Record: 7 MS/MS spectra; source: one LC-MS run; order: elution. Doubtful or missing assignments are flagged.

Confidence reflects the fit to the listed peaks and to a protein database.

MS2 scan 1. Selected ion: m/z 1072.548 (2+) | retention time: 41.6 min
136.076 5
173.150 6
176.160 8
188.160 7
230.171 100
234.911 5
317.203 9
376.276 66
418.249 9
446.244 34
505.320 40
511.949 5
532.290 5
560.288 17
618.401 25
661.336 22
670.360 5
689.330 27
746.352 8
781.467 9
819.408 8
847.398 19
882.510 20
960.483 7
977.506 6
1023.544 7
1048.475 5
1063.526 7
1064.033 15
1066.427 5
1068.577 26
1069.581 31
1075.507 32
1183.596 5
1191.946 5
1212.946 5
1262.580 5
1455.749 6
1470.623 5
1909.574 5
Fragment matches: imm. Y = 136.076, intact tag = 230.171, b(1) = 317.203, y(1) = 376.276, a(2) = 418.249, b(2) = 446.244, y(2) = 505.320, a(3) = 532.290, b(3) = 560.288, y(3) = 618.401, a(4) = 661.336, b(4) = 689.330, b(5) = 746.352, y(4) = 781.467, a(6) = 819.408, b(6) = 847.398, y(5) = 882.510, b(7) = 960.483, p-17(2+) = 1063.526, p-17(2+) M+1 = 1064.033, y(7) = 1068.577, y(7) M+1 = 1069.581, b(8) = 1075.507, y(8) = 1183.596
Plausible peptides: {"[+229.1629]-SENEGTLDGETYIEK[+229.1629] at M+1": "secure"}
Mods: a TMT 6/10/11-plex tag on the N-terminus and a TMT 6/10/11-plex tag on K15 | Formula: C86[13C]8H149N19[15N]2O35 | Theoretical neutral mass: 2142.0734 Da | Intensity explained: 86% | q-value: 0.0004 | Protein's organism: Mus musculus

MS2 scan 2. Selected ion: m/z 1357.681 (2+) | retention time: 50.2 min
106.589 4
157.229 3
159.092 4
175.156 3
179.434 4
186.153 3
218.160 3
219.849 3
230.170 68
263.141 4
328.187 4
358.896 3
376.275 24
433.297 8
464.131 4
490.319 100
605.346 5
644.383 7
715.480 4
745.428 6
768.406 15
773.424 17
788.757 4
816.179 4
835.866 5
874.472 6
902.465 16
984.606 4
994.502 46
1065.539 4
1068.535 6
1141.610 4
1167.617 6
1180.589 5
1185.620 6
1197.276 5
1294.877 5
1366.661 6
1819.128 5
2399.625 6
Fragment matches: imm. W = 159.092, intact tag = 230.170, y(1) = 376.275, y(2) = 433.297, y(3) = 490.319, y(4) = 605.346, b(3) = 644.383, a(4) = 745.428, y(5) = 768.406, b(4) = 773.424, a(5) = 874.472, b(5) = 902.465, y(7) = 994.502, y(8) = 1065.539, b(8)-64 = 1185.620
Plausible peptides: {"[+229.1629]-VSK[+100.0160]EEM[+15.9949]TVVWNAPEYDGGK[+229.1629] at M+1": "favoured", "[+229.1629]-VSK[+100.0160]EEMTVVW[+15.9949]NAPEYDGGK[+229.1629] at M+1": "outside chance"}
These differ only in where the modification sits.
Protein's organism: Mus musculus

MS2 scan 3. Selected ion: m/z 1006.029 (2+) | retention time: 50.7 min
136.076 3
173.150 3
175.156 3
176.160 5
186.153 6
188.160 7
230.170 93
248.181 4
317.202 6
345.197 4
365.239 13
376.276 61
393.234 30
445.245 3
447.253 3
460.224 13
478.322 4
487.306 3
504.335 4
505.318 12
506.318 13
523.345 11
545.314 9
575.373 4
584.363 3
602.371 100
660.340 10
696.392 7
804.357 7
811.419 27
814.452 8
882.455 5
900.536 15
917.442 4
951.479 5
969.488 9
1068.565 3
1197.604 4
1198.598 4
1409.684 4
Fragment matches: imm. Y = 136.076, intact tag = 230.170, a(1) = 365.239, y(1) = 376.276, b(1) = 393.234, a(2) = 478.322, y(2)-18 = 487.306, y(2) = 505.318, b(2) = 506.318, y(3)-18 = 584.363, y(3) = 602.371, b(3) = 696.392, b(4) = 811.419, y(5) = 814.452, b(5) = 882.455, b(6)-18 = 951.479, b(6) = 969.488, b(7) = 1068.565, b(8) = 1197.604, b(8) M+1 = 1198.598, b(10) = 1409.684
Plausible peptides: {"[+229.1629]-YLW[+3.9949]DASVEPDPEK[+229.1629]": "probable"}
Mods: a TMT 6/10/11-plex tag on the N-terminus, oxidation to kynurenine on W3 and a TMT 6/10/11-plex tag on K13 | Formula: C86[13C]8H141N17[15N]2O29 | Theoretical neutral mass: 2010.0352 Da | Intensity explained: 77% | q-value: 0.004 | Protein's organism: Mus musculus

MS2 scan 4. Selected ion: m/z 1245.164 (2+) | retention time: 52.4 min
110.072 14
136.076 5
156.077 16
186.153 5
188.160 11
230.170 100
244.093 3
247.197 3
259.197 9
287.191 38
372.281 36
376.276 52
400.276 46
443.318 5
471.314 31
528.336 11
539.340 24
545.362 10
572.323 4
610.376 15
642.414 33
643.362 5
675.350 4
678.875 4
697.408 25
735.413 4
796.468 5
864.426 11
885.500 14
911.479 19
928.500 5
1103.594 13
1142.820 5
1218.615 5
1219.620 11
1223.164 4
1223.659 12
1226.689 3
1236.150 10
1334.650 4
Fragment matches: imm. Y = 136.076, intact tag = 230.170, a(1) = 259.197, b(1) = 287.191, a(2) = 372.281, y(1) = 376.276, b(2) = 400.276, a(3) = 443.318, b(3) = 471.314, b(4) = 528.336, y(2) = 539.340, y(3) = 610.376, y(4) = 697.408, b(7)-17 = 911.479, b(7) = 928.500, y(8) = 1103.594, y(9) = 1218.615, y(9) M+1 = 1219.620
Plausible peptides: {"[+229.1629]-GIAGRQ[+0.9840]DILDDSGYVSAYK[+229.1629] at M+2": "probable"}
Mods: a TMT 6/10/11-plex tag on the N-terminus, deamidation on Q6 and a TMT 6/10/11-plex tag on K19 | Formula: C104[13C]8H177N25[15N]2O36 | Theoretical neutral mass: 2486.3059 Da | Intensity explained: 71% | Protein's organism: Mus musculus

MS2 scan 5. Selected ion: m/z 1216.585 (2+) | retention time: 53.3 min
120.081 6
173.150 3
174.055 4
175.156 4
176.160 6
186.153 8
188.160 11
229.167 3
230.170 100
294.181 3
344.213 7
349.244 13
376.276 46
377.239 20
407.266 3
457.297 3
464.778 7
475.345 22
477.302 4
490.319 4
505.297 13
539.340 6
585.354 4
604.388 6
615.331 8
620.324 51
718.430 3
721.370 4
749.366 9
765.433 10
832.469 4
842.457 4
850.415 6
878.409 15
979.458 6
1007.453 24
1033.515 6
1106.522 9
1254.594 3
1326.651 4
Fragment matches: imm. F = 120.081, intact tag = 230.170, a(1) = 349.244, y(1) = 376.276, b(1) = 377.239, y(2) = 475.345, a(2) = 477.302, b(2) = 505.297, y(3) = 604.388, b(3) = 620.324, y(4) = 718.430, a(4) = 721.370, b(4) = 749.366, y(5) = 832.469, a(5) = 850.415, b(5) = 878.409, a(6) = 979.458, b(6) = 1007.453, y(6)-17 = 1033.515, b(7) = 1106.522, y(8) = 1326.651
Plausible peptides: {"[+229.1629]-FQDEEEVFEW[+31.9898]NNEVK[+229.1629]": "probable"}
Mods: a TMT 6/10/11-plex tag on the N-terminus, dioxidation on W10 and a TMT 6/10/11-plex tag on K15 | Formula: C103[13C]8H160N22[15N]2O37 | Theoretical neutral mass: 2431.1585 Da | Intensity explained: 79% | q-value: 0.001 | Protein's organism: Mus musculus

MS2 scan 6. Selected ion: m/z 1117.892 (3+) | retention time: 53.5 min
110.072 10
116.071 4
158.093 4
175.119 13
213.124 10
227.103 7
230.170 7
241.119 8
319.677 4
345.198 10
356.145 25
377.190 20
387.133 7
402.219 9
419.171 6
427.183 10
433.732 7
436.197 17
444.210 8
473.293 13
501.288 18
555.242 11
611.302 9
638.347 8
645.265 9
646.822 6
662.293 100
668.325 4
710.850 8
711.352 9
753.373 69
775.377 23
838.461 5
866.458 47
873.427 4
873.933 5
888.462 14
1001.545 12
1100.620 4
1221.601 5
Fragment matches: imm. H = 110.072, y(1)-17 = 158.093, y(1) = 175.119, int(PE[+14.0157]-28) = 213.124, int(PE) = 227.103, intact tag = 230.170, int(PE[+14.0157]) = 241.119, b(4)(2+) = 319.677, b(1) = 345.198, int(PE[+14.0157]D) = 356.145, b(5)(2+) = 377.190, int(PEC[+57.0215]) = 387.133, b(2) = 402.219, y(3)-17 = 419.171, int(PE[+14.0157]DA) = 427.183, b(6)(2+) = 433.732, y(3) = 436.197, a(3) = 473.293, b(3) = 501.288, int(PE[+14.0157]DAQ) = 555.242, b(9)(2+) = 611.302, b(4) = 638.347, y(5)-17 = 645.265, b(10)(2+) = 646.822, y(5) = 662.293, int(PE[+14.0157]DAQL) = 668.325, b(11)(2+) = 710.850, b(11)(2+) M+1 = 711.352, b(5) = 753.373, y(6) = 775.377, a(6) = 838.461, b(6) = 866.458, b(14)-18(2+) = 873.427, b(14)-18(2+) M+1 = 873.933, y(7) = 888.462, y(8) = 1001.545, y(9) = 1100.620, b(9) = 1221.601
Plausible peptides: {"[+229.1629]-DGVHDIPE[+14.0157]DAQLETAENSSVIIIPEC[+57.0215]TR": "favoured", "[+229.1629]-DGVHDIPED[+14.0157]AQLETAENSSVIIIPEC[+57.0215]TR": "outside chance"}
These differ only in where the modification sits.
Protein's organism: Mus musculus

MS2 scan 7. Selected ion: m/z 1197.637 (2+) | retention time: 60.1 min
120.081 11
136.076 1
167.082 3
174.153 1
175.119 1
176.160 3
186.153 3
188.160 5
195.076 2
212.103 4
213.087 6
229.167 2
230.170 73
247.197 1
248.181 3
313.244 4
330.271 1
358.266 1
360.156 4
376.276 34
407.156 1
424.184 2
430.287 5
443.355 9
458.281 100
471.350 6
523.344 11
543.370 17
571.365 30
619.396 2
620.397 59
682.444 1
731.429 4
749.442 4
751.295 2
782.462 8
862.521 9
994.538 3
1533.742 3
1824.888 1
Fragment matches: imm. F = 120.081, int(PN) = 212.103, int(PD) = 213.087, intact tag = 230.170, y(1)-18 = 358.266, int(PDF) = 360.156, y(1) = 376.276, int(FFE) = 424.184, a(1) = 430.287, b(1) = 458.281, y(2) = 523.344, a(2) = 543.370, b(2) = 571.365, y(3) = 620.397, y(4)-18 = 731.429, y(4) = 749.442, int(PDFFED) = 751.295, b(4) = 782.462, y(5) = 862.521, b(6) = 994.538
Plausible peptides: {"[+229.1629]-K[+100.0160]IPNPDFFEDLEPFK[+229.1629]": "probable"}
Mods: a TMT 6/10/11-plex tag on the N-terminus, succinylation on K1 and a TMT 6/10/11-plex tag on K15 | Formula: C108[13C]8H170N20[15N]2O32 | Theoretical neutral mass: 2393.2561 Da | Intensity explained: 87% | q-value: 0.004 | Protein's organism: Mus musculus

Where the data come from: Biological source: Mus musculus. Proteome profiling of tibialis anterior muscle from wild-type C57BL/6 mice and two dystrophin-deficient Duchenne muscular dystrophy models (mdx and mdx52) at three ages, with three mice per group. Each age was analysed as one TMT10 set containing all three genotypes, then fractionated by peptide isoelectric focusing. Conditions of this sample: strain: C57BL/6 background; material: tibialis anterior muscle; health: mixed: healthy and Duchenne muscular dystrophy models; multiplexed genotypes: wild type, mdx, mdx52 (3 mice each); fraction: IEF fraction 11. Digestion: trypsin. Instrument: Q Exactive, HCD.